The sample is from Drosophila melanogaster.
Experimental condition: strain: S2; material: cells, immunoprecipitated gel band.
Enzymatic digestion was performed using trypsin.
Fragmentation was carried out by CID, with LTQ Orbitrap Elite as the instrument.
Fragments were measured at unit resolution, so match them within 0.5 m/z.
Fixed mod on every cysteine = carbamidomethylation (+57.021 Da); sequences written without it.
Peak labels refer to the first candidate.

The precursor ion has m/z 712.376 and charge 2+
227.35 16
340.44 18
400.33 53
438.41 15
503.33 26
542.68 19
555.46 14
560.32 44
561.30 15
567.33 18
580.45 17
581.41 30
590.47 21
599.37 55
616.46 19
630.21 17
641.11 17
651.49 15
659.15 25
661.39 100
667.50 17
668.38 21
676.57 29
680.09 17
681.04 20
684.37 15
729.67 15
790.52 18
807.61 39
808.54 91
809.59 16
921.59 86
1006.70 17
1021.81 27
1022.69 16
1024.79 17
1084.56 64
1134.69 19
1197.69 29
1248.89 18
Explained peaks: 400.33 y3, 560.32 y4, 661.39 y5, 808.54 y6, 921.59 y7, 1084.56 y8, 1197.69 y9, 599.37 y9^2, 227.35 b2, 340.44 b3, 503.33 b4, 616.46 b5, 590.47 y9-18^2, 561.30 y4+i, 809.59 y6+i
Match: LLLYLM[+15.9949]TCPQR
Posterior probability: 99%
Alternative assignments: none close
Elemental formula: C63H106N16O17S2
Theoretical neutral mass: 1422.7363 Da
Matched intensity: 57%
Bonds covered: 7 of 10
Taxon: Drosophila melanogaster